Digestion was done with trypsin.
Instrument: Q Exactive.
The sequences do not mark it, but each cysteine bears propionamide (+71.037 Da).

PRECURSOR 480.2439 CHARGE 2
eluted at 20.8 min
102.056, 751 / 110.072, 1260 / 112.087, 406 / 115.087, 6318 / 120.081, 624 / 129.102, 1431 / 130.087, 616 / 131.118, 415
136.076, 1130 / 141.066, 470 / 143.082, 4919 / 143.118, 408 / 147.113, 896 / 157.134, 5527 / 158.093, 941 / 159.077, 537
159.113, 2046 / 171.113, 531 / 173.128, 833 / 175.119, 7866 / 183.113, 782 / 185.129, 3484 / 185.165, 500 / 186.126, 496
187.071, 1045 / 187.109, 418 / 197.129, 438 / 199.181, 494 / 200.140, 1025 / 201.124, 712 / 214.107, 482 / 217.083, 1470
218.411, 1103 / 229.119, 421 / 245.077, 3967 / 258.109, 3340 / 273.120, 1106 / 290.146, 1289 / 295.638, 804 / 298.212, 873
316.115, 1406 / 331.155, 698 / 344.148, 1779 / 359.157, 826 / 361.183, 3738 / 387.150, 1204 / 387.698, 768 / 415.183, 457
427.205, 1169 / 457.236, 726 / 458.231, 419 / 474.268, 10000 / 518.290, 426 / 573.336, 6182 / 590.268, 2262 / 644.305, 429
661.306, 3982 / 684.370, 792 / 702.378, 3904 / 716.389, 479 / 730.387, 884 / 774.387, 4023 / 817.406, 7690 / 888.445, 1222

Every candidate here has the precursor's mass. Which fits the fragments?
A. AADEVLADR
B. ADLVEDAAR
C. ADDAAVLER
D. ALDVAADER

A

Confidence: 99%
Peak assignments:
| m/z | ion |
|---|---|
| 474.268 | y4 |
| 175.119 | y1 |
| 817.406 | y7 |
| 115.087 | a2 |
| 573.336 | y5 |
| 143.082 | b2 |
| 245.077 | int(DE) |
| 702.378 | y6 |
| 361.183 | y3 |
| 258.109 | b3 |
| 344.148 | int(DEV) |
| 217.083 | int(DE-CO) |
| 316.115 | int(ADE) |
| 290.146 | y2 |
| 888.445 | y8 |
| 387.150 | b4 |
| 273.120 | y2-NH3 |
| 187.071 | int(AD) |
| 158.093 | y1-NH3 |
| 359.157 | a4 |
| 684.370 | y6-H2O |
| 102.056 | imm. E |
| 457.236 | y4-NH3 |
| 201.124 | int(EV-CO) |
| 159.077 | int(AD-CO) |
| 415.183 | int(ADEV) |
| 229.119 | int(EV) |
| 112.087 | imm. R-NH3 |
Another precursor seems to contribute: ALLAYHDR [z=2] - b2 185.129, b3 298.212, y3 427.205, y4 590.268, y5 661.306, y6 774.387